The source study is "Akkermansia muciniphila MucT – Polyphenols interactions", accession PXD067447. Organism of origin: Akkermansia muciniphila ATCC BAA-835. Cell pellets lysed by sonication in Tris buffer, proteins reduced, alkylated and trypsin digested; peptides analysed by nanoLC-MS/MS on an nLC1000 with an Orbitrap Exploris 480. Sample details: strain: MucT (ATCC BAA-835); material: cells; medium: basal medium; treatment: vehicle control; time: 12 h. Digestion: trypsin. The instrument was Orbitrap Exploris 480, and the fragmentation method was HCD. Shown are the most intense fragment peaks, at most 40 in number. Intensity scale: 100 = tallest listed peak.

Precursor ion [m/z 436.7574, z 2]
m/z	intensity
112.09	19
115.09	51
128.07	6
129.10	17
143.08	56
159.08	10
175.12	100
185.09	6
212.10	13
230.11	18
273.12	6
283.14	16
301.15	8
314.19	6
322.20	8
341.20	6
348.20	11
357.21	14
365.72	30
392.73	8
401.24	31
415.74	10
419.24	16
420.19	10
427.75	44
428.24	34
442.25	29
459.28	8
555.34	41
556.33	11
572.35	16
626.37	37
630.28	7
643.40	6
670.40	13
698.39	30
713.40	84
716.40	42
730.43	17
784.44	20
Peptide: AASALQRR (firm)
PTMs: none | Chemical formula: C35H65N15O11 | Monoisotopic mass: 871.4988 Da | Error: +1.7 ppm | Cleavages seen: 6 of 7 | Protein match: Alanine--glyoxylate transaminase (Amuc_0703, B2UQ05) | Position in protein: 32-39 | Species: Akkermansia muciniphila | Residues the ladder does not order: Q6-R7
Ion assignments:
112.09 → imm(R-NH3)
115.09 → a2
143.08 → b2
159.08 → int. AS
175.12 → y1
212.10 → b3-H2O
230.11 → b3
283.14 → b4-H2O
301.15 → b4
314.19 → y2-NH3
322.20 → y5++
357.21 → y6-NH3++
365.72 → y6++
392.73 → y7-NH3++
401.24 → y7++
427.75 → prec-H2O++
428.24 → prec-NH3++
442.25 → y3-NH3
459.28 → y3
555.34 → y4-NH3
626.37 → y5-NH3
643.40 → y5
670.40 → a7
698.39 → b7
713.40 → y6-NH3
730.43 → y6
784.44 → y7-NH3